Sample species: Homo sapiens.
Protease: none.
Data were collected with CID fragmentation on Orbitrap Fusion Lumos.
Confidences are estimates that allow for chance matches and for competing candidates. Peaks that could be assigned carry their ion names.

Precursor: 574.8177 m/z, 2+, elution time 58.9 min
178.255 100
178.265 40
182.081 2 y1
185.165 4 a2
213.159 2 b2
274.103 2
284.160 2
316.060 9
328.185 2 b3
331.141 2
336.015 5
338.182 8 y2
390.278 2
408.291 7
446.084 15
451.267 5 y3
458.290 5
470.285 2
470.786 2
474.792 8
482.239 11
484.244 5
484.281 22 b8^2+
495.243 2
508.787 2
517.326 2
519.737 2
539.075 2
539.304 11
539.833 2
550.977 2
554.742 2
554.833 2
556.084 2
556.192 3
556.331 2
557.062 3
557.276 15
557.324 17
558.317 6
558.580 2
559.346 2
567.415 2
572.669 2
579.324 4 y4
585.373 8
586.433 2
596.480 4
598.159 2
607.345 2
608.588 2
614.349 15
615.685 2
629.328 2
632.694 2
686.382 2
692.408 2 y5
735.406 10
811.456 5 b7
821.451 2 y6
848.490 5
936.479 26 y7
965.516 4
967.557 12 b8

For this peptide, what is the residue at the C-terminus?
Tyrosine [Y].

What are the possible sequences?
LVDELQLRY
Probability correct: 99%

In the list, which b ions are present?
b2, b3, b7 and b8.

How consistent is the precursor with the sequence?
The expected m/z is 574.8191, making the error -2.5 ppm.